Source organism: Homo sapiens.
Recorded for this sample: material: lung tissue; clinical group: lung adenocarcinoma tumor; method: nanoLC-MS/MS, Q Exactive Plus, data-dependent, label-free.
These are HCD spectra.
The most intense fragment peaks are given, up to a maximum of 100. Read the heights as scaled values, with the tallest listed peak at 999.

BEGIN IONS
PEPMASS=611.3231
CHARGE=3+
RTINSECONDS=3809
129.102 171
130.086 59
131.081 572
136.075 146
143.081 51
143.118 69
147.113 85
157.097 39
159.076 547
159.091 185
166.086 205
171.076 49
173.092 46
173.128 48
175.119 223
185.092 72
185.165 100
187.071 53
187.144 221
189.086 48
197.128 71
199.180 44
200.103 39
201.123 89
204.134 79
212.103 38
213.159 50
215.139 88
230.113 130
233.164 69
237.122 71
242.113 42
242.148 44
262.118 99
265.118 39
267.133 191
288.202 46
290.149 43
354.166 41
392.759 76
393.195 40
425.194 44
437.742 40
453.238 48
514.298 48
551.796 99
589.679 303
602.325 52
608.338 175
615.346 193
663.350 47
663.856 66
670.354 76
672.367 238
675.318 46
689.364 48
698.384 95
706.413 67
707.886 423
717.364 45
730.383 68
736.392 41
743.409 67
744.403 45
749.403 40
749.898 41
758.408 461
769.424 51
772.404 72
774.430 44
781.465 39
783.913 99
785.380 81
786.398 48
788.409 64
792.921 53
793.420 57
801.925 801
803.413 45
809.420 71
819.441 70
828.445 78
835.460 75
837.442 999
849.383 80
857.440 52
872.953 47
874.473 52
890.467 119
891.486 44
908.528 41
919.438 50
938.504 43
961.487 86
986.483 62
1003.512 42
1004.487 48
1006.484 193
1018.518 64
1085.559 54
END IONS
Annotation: a2 131.081, int. AA 143.081, b2 159.076, int. ST-H2O 171.076, int. TA 173.092, y1 175.119, int. LV-CO 185.165, int. ST 189.086, int. AQ 200.103, b3-H2O 212.103, int. LV 213.159, b3 230.113, int. QL 242.148, y7 2+ 437.742, y9 2+ 551.796, y10 2+ 608.338, y11-NH3 2+ 663.856, y11 2+ 672.367, y12 2+ 707.886, y13-H2O 2+ 749.403, y13-NH3 2+ 749.898, y13 2+ 758.408, y14-H2O 2+ 792.921, y14-NH3 2+ 793.420, y14 2+ 801.925, y15-H2O 2+ 828.445, y15 2+ 837.442, y7-NH3 857.440, y7 874.473, y8-NH3 986.483, y8 1003.512, y9-NH3 1085.559
Best candidate: SAASTAQLVEATEELRR
Match probability: 0.99
Formula: C75H130N24O29
Error: +2.1 ppm
Explained intensity: 52%
Neutral mass: 1830.947 Da